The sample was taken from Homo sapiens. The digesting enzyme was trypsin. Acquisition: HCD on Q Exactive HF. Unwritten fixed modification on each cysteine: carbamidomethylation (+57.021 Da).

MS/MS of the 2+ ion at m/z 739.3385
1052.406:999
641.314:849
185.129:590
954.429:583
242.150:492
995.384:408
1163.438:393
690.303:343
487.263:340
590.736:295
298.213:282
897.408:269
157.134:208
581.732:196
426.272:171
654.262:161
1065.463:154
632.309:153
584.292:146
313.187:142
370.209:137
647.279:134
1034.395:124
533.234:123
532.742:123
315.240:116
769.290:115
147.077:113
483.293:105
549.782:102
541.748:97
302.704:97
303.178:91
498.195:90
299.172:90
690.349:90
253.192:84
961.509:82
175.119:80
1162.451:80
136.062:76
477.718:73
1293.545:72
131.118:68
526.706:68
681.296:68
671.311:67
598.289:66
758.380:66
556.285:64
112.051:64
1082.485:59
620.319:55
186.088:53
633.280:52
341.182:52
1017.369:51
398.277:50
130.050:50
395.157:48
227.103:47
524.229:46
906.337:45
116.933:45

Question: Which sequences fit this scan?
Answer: LAIQGPEDS[+79.9663]PSRQ, probability 98%

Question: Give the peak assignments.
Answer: 147.077 -> y1 +Q, 303.178 -> y2 +R, 487.263 -> y4 +PS, 654.262 -> y5 +S[+79.9663], 769.290 -> y6 +D, 995.384 -> y8 +PE, 498.195 -> y8²⁺, 1052.406 -> y9 +G, 526.706 -> y9²⁺, 590.736 -> y10²⁺ +Q, 1293.545 -> y11 +I, 647.279 -> y11²⁺, 185.129 -> b2 +LA, 298.213 -> b3 +I, 426.272 -> b4 +Q, 483.293 -> b5 +G, 130.050 -> y1-NH3, 556.285 -> y5-H3PO4, 671.311 -> y6-H3PO4, 897.408 -> y8-H3PO4, 954.429 -> y9-H3PO4, 1034.395 -> y9-H2O, 477.718 -> y9-H3PO4²⁺, 1082.485 -> y10-H3PO4, 1162.451 -> y10-H2O, 1163.438 -> y10-NH3, 541.748 -> y10-H3PO4²⁺, 581.732 -> y10-H2O²⁺, 598.289 -> y11-H3PO4²⁺, 157.134 -> a2, 398.277 -> a4, 690.349 -> parent-H3PO4²⁺, 186.088 -> QG internal, 227.103 -> PE internal, 242.150 -> IQ internal, 299.172 -> IQG internal, 313.187 -> AIQ internal, 370.209 -> AIQG internal

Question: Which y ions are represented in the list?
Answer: y1, y2, y4, y5, y6, y8, y9, y10 and y11.

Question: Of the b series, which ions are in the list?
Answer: b2, b3, b4 and b5.